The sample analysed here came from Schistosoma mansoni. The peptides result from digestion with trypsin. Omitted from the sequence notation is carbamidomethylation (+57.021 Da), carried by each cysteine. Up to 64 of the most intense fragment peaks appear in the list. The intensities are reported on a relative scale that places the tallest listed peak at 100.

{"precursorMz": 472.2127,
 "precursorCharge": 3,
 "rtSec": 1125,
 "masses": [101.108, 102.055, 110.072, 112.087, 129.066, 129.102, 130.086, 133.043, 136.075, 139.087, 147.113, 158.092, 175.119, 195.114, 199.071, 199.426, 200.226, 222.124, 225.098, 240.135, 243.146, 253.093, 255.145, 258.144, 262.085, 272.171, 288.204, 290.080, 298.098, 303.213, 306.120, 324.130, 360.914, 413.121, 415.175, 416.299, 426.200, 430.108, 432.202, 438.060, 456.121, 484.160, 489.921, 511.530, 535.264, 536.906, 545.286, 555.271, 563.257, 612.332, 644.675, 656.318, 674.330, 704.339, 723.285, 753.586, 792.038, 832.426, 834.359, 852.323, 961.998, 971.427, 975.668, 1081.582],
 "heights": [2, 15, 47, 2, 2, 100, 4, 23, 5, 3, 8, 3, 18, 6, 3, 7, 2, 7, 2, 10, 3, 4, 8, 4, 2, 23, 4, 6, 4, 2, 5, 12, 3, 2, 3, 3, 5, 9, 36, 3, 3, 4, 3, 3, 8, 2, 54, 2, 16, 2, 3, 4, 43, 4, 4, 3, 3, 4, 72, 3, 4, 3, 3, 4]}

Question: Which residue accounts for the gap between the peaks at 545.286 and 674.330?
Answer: The gap is 129.044, which matches glutamate (E), residue mass 129.043.

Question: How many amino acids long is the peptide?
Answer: Its length is 11 residues.

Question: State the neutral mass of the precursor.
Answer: 1413.616 Da, found by subtracting 1.00728 from the m/z and multiplying the difference by 3.

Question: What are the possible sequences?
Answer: EKADHCELCPR 99%

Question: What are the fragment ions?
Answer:
834.359 → y6
545.286 → y4
110.072 → immonium H
674.330 → y5
432.202 → y3
133.043 → immonium C(cam)
272.171 → y2
175.119 → y1
563.257 → b5-18
102.055 → a1
324.130 → internal ADH
240.135 → b2-18
255.145 → y2-17
290.080 → internal CE
426.200 → b4-18
253.093 → internal DH
656.318 → y5-18
258.144 → b2
723.285 → b6-18
484.160 → internal ADHC
298.098 → internal HC
852.323 → b7-18
971.427 → y7
415.175 → y3-17
158.092 → y1-17
225.098 → internal DH-28
262.085 → internal CE-28
413.121 → internal DHC
112.087 → immonium R-17
101.108 → immonium K

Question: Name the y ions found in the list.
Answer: y1, y2, y3, y4, y5, y6 and y7.

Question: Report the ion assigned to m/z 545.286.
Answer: At m/z 545.286: y4, corresponding to the last 4 residues (LCPR), charge 1+.